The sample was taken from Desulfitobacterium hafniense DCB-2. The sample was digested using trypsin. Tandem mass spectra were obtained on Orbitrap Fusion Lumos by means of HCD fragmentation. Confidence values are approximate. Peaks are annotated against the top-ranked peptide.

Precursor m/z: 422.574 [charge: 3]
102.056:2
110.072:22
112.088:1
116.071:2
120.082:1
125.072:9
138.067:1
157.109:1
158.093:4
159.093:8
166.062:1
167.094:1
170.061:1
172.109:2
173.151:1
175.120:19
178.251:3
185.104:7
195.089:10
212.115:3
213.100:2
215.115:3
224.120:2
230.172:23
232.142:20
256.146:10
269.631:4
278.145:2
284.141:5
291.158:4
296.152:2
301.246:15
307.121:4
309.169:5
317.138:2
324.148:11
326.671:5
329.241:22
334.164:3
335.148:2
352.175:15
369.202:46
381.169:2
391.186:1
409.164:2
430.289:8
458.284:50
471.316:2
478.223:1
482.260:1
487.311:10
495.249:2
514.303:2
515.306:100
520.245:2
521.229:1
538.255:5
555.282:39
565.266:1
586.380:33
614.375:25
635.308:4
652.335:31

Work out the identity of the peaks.
175.120 = y1 +R, 232.142 = y2 +G, 369.202 = y3 +H, 185.104 = y3^2+, 555.282 = y4 +W, 278.145 = y4^2+, 652.335 = y5 +P, 326.671 = y5^2+, 329.241 = b1 +[TMT6plex]-V, 458.284 = b2 +E, 515.306 = b3 +G, 614.375 = b4 +V, 157.109 = y1-18, 158.093 = y1-17, 215.115 = y2-17, 352.175 = y3-17, 538.255 = y4-17, 269.631 = y4-17^2+, 635.308 = y5-17, 301.246 = a1, 430.289 = a2, 487.311 = a3, 586.380 = a4, 167.094 = int(HG-28), 195.089 = int(HG), 256.146 = int(PW-28), 284.141 = int(PW), 296.152 = int(WH-28), 324.148 = int(WH), 381.169 = int(WHG), 478.223 = int(PWHG), 102.056 = Imm-E, 110.072 = Imm-H, 112.088 = Imm-R-17, 159.093 = Imm-W, 230.172 = intact tag

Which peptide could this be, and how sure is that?
[TMT6plex]-VEGVPWHGR
Certainty: 99%

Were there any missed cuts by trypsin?
There are none.